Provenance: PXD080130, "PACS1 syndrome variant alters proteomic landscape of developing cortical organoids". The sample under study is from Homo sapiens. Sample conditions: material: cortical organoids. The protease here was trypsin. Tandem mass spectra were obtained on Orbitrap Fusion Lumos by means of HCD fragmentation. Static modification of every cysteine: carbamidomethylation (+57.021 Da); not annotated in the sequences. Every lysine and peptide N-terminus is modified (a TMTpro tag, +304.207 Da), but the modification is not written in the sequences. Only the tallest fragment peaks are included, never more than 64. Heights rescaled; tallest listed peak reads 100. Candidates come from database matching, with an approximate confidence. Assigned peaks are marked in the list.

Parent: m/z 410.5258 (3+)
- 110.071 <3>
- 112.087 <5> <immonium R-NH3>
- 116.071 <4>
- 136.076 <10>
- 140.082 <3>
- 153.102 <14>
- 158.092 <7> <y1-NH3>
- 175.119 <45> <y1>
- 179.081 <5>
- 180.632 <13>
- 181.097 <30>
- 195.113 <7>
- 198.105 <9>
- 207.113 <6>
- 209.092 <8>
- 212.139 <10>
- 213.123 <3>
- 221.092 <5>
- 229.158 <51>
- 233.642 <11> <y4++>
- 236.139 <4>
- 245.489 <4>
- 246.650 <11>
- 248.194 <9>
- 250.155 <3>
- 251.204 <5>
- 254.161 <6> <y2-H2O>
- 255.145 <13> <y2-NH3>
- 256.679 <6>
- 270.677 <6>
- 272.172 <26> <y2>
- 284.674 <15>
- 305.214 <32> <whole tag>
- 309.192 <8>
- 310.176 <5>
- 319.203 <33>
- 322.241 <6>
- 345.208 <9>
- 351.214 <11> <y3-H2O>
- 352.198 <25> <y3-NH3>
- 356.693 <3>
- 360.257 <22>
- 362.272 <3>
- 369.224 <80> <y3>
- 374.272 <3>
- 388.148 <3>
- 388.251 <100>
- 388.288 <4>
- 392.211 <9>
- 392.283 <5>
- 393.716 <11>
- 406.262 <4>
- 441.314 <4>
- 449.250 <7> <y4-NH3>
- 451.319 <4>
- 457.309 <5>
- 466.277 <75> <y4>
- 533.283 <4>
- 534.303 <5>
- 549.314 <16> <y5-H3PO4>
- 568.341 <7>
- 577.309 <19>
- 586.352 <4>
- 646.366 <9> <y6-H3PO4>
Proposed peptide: T[Phospho]PT[Phospho]PPPR
Probability: 0.99
Mods: phosphorylation on T1 and phosphorylation on T3
Molecular formula: C42[13C]7H83N11[15N]2O19P2
Theoretical neutral mass: 1228.5579 Da
Mass error: -1.9 ppm
Intensity explained: 41%
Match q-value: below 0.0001
Protein: Serine/arginine repetitive matrix protein 1 (SRRM1, Q8IYB3)
Organism: Homo sapiens
Order taken from the database: T1-T3